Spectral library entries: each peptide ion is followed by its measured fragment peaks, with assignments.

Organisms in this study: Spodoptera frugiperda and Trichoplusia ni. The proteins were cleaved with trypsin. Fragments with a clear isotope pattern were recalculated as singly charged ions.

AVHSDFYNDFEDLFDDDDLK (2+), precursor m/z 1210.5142
* mz:126.053 int:163
* mz:146.311 int:198
* mz:147.112 int:308 "y1"
* mz:225.099 int:218 "internal HS"
* mz:260.197 int:241 "y2"
* mz:290.161 int:324 "b3-H2O"
* mz:306.798 int:225
* mz:308.173 int:999 "b3"
* mz:340.123 int:255
* mz:375.225 int:249 "y3"
* mz:421.786 int:209
* mz:476.925 int:224
* mz:490.252 int:286 "y4"
* mz:510.231 int:323 "b5"
* mz:605.279 int:445 "y5"
* mz:629.298 int:254
* mz:657.289 int:373 "b6"
* mz:720.312 int:275 "y6"
* mz:867.383 int:525 "y7"
* mz:980.460 int:427 "y8"
* mz:1125.455 int:376 "y18(2+)"
* mz:1154.060 int:264
* mz:1371.578 int:301 "y11"
* mz:1440.568 int:303 "b12"
* mz:1441.546 int:349
* mz:1473.640 int:243
* mz:1600.673 int:340 "y13"
How sure: almost certain